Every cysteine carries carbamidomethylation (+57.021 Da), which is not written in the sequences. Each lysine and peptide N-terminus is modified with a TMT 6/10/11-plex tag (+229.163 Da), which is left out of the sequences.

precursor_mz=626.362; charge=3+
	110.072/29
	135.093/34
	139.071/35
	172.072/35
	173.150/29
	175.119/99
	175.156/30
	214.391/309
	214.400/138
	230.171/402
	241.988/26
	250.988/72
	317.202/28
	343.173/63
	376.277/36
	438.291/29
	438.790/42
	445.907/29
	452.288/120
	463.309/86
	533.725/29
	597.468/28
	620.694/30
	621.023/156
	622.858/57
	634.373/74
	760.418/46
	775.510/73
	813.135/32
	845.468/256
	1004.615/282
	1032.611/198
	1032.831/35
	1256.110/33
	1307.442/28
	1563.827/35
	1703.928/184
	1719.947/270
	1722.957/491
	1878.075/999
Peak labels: y1 +K = 376.277, y2 +S = 463.309, y4 +GN = 634.373, y6 +PN = 845.468, b1 +S = 317.202, b3 +TK = 775.510, b4^2 +Q = 452.288, b5 +E = 1032.611, a5 = 1004.615, tag ion = 230.171
Match: STKQEPNGNSK - 99%
Modifications: only the fixed ones
Formula: C71[13C]12H140N19[15N]3O26
Theoretical neutral mass: 1876.0623 Da
Intensity explained: 31%
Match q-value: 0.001
Protein: Transmembrane protein 87A (TMEM87A, Q8NBN3)
Residues: 499-509
Order not fixed by the main ion series: T2-K3, P6-N7, G8-N9

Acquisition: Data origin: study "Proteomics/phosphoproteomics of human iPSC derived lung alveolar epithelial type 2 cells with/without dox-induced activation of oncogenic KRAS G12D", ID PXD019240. Species of origin: Homo sapiens. Sample details: strain: iPSC line with NKX2-1 GFP and SFTPC tdTomato reporters; material: iPSC-derived alveolar epithelial type 2 cells; genotype: doxycycline-inducible KRAS G12D in AAVS1; extract: whole proteome; tmt mix: doxycycline vs vehicle. Digestion of the proteins employed trypsin. Tandem mass spectra were obtained on Q Exactive HF-X. The peak lists were processed by MaxQuant, which moves fragments of known charge to their 1+ m/z.